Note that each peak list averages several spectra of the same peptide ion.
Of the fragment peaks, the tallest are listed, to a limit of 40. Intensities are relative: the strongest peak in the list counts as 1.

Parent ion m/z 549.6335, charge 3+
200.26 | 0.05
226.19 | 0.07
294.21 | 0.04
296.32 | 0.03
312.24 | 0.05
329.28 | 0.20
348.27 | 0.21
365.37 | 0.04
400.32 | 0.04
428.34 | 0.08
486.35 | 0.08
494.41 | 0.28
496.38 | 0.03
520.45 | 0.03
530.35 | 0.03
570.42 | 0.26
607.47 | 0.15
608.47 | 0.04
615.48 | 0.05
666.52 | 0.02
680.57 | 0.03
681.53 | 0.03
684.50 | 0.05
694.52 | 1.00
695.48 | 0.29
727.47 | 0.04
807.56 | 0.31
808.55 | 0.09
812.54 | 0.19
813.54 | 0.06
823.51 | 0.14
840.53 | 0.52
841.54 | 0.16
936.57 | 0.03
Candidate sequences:
#1 GRDVGLNQISLFEAK: 90%
PTMs: none; Elemental formula: C72H119N21O23; Bonds covered: 6 of 14
Peaks accounted for:
694.52  y6
840.53  b8
807.56  y7
695.48  y6 M+1
494.41  y4
570.42  a6
329.28  b3
812.54  a8
841.54  b8 M+1
607.47  y5
823.51  b8-NH3
808.55  y7 M+1
428.34  b4
200.26  y2-H2O
312.24  b3-NH3
400.32  a4
608.47  y5 M+1
936.57  b9-NH3

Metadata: Material from Zea mays was analysed. Method used for fragmentation: HCD. Fragment m/z values are accurate only to about 0.5.